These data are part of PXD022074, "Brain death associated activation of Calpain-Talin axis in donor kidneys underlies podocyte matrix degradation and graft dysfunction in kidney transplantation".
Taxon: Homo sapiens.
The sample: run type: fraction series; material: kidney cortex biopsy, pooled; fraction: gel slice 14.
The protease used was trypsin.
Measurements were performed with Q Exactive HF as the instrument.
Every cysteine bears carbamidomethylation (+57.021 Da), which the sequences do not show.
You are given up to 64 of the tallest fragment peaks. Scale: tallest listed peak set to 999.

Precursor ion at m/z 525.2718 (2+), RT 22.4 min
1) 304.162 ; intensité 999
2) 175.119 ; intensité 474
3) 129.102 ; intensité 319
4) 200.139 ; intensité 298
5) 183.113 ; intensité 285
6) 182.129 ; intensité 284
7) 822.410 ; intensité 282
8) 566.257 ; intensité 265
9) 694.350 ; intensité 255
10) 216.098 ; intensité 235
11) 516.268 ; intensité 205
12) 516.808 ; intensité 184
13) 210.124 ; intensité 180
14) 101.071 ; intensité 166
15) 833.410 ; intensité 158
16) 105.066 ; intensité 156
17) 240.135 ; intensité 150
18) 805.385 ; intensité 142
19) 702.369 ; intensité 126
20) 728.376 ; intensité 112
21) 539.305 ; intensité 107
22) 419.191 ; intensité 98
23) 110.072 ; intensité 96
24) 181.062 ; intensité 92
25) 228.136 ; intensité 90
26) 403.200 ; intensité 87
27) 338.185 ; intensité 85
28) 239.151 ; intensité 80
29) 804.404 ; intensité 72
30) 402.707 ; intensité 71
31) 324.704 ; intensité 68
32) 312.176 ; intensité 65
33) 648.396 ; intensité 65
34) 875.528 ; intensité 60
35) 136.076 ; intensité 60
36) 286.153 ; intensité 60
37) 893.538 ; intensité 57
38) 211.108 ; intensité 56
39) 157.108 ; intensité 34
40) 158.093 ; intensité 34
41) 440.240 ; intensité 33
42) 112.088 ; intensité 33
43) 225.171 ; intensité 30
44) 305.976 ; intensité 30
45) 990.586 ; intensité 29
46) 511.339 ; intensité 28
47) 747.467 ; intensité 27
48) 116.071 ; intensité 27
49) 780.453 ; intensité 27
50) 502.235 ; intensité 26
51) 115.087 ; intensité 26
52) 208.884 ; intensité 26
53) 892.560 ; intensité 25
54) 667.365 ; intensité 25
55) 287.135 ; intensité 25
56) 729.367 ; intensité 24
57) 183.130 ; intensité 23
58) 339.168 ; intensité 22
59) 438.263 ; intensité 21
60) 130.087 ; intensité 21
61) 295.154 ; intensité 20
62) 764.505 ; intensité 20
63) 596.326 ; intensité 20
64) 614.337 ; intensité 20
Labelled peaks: 175.119 (y1), 304.162 (y2), 419.191 (y3), 566.257 (y4), 694.350 (y5), 822.410 (y6), 228.136 (b2), 157.108 (y1-H2O), 158.093 (y1-NH3), 286.153 (y2-H2O), 287.135 (y2-NH3), 804.404 (y6-H2O), 805.385 (y6-NH3), 402.707 (y6-H2O++), 403.200 (y6-NH3++), 210.124 (b2-H2O), 211.108 (b2-NH3), 338.185 (b3-H2O), 339.168 (b3-NH3), 728.376 (b6-H2O), 101.071 (a1), 200.139 (a2), 516.268 (precursor-H2O++), 112.088 (imm(R-NH3))
Proposed peptide: QVQKFDER (99%)
Theoretical neutral mass: 1048.5302 Da
Matched intensity: 57%
Cleavages seen: 6 of 7
Species: Homo sapiens
Likely co-fragmented peptide: RILQHVQR [z=2] - 511.339 (b4), 539.305 (y4), 648.396 (b5), 667.365 (y5), 747.467 (b6), 780.453 (y6), 893.538 (y7)